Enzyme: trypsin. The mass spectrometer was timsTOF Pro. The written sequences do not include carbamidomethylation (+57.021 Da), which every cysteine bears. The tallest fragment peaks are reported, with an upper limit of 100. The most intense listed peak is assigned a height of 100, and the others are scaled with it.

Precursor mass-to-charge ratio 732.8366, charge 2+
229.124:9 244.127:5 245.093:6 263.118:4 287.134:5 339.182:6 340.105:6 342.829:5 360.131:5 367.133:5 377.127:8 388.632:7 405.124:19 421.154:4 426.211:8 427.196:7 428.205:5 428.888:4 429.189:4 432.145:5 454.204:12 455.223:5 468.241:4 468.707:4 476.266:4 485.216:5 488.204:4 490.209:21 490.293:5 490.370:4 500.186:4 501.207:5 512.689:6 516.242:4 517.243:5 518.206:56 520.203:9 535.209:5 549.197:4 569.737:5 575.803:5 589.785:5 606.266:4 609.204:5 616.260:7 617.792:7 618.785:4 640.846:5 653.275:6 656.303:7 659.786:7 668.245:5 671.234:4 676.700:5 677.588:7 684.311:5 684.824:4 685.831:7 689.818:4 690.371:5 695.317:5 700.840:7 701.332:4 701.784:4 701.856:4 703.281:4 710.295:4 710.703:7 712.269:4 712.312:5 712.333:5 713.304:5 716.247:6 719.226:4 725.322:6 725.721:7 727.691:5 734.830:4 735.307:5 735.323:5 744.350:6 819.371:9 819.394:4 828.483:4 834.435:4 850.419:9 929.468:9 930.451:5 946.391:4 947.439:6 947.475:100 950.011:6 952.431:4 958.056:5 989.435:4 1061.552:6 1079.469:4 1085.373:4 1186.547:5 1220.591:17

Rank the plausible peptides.
1. PM(+15.99)CIPPSYADLGK - 0.99

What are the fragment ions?
245.093 b2+
377.127 a3+
405.124 b3+
421.154 internal M(+15.99)CI
490.209 a4+
500.186 b4-H2O+
516.242 internal PPSYA
518.206 b4+
684.311 y12++
700.840 prec-CH4SO++
712.312 b6+
850.419 y8+
929.468 y9-H2O+
930.451 y9-NH3+
947.475 y9+
1220.591 y11+

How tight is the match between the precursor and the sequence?
theoretical_mz=732.8467; error=-13.8 ppm.

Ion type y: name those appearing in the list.
y8, y9, y11 and y12.